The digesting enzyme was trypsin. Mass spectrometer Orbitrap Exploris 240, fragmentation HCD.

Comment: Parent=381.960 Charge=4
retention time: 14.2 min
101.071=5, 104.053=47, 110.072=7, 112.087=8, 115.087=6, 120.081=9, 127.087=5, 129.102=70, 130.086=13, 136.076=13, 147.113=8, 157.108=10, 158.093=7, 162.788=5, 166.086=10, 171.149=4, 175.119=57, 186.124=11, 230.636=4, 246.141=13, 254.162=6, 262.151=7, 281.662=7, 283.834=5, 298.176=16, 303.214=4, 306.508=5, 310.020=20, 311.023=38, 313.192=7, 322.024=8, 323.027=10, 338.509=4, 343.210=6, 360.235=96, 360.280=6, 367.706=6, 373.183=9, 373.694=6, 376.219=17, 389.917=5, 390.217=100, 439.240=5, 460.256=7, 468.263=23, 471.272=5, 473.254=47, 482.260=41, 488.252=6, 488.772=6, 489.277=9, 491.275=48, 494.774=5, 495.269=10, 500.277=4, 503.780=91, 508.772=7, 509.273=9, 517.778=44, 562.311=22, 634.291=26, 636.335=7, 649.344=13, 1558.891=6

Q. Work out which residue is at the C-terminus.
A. Arginine, symbol R.

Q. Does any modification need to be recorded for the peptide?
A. Modifications to report: none.

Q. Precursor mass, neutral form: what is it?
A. In daltons, 1523.811, from (m/z − 1.00728) × 4.

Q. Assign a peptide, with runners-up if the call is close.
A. {"RPAGGRPSPSAMGKR": "99%"}

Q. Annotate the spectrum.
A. 390.22 b8 2+; 360.24 y3; 175.12 y1; 491.28 y4; 473.25 b10-H2O 2+; 104.05 M immonium; 517.78 b11 2+; 482.26 b10 2+; 562.31 y5; 298.18 b6 2+; 246.14 y4 2+; 649.34 y6; 186.12 int. GK; 157.11 y1-H2O; 509.27 b11-H2O 2+ M+1; 112.09 R-NH3 immonium; 158.09 y1-NH3; 636.34 y13 2+; 281.66 y5 2+; 508.77 b11-H2O 2+; 254.16 b2; 343.21 y3-NH3; 439.24 b5; 303.21 y2

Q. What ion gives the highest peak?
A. Assignment for m/z 390.217: b8 2+, i.e. the first 8 residues (RPAGGRPS), charge 2+.

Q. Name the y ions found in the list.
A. y1, y2, y3, y4, y5, y6 and y13.

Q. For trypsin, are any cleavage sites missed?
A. 1, namely after K14.

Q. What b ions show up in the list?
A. b2, b5, b6, b8, b10 and b11.